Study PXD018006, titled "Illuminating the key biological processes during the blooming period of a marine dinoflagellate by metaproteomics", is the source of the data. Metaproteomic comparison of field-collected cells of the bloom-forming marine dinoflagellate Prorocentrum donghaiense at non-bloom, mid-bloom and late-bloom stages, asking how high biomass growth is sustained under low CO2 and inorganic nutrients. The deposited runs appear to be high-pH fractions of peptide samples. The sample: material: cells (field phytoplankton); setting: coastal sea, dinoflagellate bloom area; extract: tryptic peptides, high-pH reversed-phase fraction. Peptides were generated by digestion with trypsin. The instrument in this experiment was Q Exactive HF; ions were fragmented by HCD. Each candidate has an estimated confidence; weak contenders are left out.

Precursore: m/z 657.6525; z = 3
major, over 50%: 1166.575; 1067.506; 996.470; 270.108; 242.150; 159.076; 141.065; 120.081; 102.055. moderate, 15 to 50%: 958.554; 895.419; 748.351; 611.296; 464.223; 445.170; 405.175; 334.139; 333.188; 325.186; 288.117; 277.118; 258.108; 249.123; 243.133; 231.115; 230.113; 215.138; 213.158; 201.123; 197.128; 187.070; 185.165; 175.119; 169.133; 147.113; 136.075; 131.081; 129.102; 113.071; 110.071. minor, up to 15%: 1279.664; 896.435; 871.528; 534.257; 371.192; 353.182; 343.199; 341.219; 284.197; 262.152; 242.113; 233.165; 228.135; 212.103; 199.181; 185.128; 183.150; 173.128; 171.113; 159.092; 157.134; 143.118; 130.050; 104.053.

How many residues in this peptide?
18 residues.

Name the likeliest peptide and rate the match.
GTEFEGAIVATFHFMASR
Confidence in the match: confident, 99%
Competing matches: none

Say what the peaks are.
* 175.119 = y1
* 262.152 = y2
* 333.188 = y3
* 464.223 = y4
* 611.296 = y5
* 748.351 = y6
* 895.419 = y7
* 996.470 = y8
* 1067.506 = y9
* 534.257 = y9++
* 1166.575 = y10
* 1279.664 = y11
* 159.076 = b2
* 288.117 = b3
* 141.065 = b2-H2O
* 270.108 = b3-H2O
* 131.081 = a2
* 143.118 = internal VA-CO
* 157.134 = internal AI-CO
* 171.113 = internal VA
* 185.128 = internal AI
* 185.165 = internal IV-CO
* 187.070 = internal EG
* 213.158 = internal IV
* 242.150 = internal GAI
* 249.123 = internal TF
* 258.108 = internal EGA
* 277.118 = internal EF
* 284.197 = internal AIV
* 334.139 = internal FEG
* 341.219 = internal GAIV
* 371.192 = internal EGAI
* 405.175 = internal FEGA
* 102.055 = immonium E
* 104.053 = immonium M
* 110.071 = immonium H
* 120.081 = immonium F

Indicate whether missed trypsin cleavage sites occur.
Zero missed sites.

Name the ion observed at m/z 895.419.
m/z 895.419 corresponds to y7, i.e. the last 7 residues (FHFMASR), charge 1+.

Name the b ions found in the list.
b2 and b3.

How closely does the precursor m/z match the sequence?
The calculated m/z equals 657.6525; accordingly, the error equals 0.0 ppm.